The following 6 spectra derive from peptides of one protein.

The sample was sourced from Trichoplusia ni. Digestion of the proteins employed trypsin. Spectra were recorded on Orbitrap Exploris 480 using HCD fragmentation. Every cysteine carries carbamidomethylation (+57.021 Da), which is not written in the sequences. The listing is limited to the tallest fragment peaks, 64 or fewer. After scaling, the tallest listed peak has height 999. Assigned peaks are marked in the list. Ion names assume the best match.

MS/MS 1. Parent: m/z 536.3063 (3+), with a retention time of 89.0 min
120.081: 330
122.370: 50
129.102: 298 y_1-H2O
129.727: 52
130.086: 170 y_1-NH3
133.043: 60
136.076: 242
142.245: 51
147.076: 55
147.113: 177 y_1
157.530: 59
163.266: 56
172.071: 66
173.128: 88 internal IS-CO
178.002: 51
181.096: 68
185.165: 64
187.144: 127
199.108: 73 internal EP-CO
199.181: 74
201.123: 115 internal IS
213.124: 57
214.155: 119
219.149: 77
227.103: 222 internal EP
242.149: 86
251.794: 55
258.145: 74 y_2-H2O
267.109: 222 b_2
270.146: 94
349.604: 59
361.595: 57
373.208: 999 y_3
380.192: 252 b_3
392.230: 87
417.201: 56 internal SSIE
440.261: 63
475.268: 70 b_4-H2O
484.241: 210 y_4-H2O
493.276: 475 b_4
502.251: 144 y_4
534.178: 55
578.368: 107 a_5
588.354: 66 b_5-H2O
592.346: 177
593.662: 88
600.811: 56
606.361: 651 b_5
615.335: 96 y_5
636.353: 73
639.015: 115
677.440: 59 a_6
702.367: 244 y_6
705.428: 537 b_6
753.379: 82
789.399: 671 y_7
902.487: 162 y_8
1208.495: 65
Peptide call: EHLLIVISSIEPEK (prob. 0.99)

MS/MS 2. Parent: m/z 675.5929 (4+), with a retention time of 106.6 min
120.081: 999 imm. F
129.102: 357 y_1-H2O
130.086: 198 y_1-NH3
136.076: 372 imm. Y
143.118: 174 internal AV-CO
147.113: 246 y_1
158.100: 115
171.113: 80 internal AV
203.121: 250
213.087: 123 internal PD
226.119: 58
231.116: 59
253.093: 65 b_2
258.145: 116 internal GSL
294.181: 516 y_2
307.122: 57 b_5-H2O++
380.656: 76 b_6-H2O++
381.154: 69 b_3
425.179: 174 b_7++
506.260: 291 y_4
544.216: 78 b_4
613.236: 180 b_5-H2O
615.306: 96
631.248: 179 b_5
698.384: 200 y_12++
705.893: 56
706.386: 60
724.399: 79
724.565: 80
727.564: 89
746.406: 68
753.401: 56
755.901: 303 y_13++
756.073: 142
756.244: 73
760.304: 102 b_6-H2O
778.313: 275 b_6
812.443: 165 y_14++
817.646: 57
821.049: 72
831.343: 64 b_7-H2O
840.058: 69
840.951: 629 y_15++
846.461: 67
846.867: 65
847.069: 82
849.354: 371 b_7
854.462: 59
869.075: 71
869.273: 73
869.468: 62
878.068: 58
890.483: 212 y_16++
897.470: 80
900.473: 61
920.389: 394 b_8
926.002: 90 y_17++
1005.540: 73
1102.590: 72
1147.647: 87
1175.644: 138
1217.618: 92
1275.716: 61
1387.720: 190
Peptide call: HDQYSFAAVGIDGSLRLYSLPDFK (prob. 0.99)

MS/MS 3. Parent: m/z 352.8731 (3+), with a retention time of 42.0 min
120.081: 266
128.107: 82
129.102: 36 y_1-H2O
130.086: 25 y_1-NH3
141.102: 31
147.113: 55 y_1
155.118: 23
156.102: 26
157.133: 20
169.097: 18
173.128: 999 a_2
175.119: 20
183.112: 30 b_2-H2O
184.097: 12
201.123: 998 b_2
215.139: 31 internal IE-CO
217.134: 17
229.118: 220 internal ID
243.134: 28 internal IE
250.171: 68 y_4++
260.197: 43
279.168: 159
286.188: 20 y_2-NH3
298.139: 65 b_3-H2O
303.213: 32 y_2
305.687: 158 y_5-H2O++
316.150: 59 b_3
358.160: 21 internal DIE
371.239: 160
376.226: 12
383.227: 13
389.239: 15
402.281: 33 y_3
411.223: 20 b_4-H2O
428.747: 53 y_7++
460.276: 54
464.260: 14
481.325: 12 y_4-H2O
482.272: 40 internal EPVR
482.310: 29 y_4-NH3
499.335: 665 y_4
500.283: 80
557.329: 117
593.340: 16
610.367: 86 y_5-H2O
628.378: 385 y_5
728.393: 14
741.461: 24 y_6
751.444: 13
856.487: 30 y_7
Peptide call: SIDIEPVRK (prob. 0.99)

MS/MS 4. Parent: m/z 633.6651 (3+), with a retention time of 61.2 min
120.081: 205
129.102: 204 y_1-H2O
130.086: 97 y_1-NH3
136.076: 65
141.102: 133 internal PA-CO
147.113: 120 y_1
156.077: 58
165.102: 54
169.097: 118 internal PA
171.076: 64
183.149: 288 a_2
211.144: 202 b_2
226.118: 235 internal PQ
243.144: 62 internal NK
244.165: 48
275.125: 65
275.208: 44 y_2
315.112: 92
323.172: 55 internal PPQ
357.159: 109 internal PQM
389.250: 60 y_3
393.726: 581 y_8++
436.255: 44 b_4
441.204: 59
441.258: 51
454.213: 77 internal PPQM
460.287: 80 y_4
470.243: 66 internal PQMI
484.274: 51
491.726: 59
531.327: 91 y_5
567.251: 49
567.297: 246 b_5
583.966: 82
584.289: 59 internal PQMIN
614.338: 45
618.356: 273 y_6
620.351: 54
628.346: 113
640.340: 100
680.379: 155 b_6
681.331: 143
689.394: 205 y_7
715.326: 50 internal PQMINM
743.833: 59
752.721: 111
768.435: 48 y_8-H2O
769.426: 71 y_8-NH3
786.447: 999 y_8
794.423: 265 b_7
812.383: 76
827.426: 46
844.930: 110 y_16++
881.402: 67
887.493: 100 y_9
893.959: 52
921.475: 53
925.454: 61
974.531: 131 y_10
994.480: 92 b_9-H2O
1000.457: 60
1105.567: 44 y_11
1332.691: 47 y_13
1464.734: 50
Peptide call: LPPQMINMSTPASAANKK (prob. 0.98)

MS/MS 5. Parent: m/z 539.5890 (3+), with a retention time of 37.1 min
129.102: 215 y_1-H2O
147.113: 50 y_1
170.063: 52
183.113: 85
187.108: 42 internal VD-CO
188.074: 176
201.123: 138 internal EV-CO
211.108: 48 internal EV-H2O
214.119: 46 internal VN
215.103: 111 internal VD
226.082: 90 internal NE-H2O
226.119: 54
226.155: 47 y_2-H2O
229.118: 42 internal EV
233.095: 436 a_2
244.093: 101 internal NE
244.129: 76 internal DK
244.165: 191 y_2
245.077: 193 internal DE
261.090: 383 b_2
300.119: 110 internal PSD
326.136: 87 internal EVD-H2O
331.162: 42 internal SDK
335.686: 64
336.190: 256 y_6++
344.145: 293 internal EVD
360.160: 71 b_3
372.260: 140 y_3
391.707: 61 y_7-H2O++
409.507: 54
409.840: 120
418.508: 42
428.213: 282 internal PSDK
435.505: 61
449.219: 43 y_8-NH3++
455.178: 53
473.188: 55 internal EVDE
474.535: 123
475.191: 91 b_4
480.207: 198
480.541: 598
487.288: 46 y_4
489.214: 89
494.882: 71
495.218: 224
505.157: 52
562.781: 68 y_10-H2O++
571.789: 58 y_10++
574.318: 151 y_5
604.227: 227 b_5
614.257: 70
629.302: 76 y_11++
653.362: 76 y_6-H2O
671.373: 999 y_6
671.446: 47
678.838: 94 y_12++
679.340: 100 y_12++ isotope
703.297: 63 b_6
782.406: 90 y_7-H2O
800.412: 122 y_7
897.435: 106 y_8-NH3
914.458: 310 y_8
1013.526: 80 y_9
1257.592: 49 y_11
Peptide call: MEVDEVNEPSDKPK (prob. 0.99)

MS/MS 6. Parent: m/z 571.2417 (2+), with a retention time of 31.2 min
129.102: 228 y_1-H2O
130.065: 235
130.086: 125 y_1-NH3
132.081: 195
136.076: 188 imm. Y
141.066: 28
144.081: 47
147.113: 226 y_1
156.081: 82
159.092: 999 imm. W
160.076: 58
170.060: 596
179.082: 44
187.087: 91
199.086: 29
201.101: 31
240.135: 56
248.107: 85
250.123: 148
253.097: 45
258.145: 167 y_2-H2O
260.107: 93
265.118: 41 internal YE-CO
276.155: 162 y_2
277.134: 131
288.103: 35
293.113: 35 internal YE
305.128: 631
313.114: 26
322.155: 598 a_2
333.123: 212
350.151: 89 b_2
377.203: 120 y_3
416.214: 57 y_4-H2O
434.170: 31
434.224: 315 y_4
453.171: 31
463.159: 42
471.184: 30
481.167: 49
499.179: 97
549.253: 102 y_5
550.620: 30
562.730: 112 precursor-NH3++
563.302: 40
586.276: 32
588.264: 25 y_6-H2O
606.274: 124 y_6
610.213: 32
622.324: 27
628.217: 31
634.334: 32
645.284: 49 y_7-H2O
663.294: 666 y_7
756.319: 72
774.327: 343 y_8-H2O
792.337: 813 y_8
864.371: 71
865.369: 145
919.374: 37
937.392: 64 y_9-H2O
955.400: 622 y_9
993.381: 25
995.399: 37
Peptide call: WYEGGDGTEK (prob. 0.99)

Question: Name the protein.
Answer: LOW QUALITY PROTEIN: baculoviral IAP repeat-containing protein 6-like (LOC113492500, A0A7E5VBV7).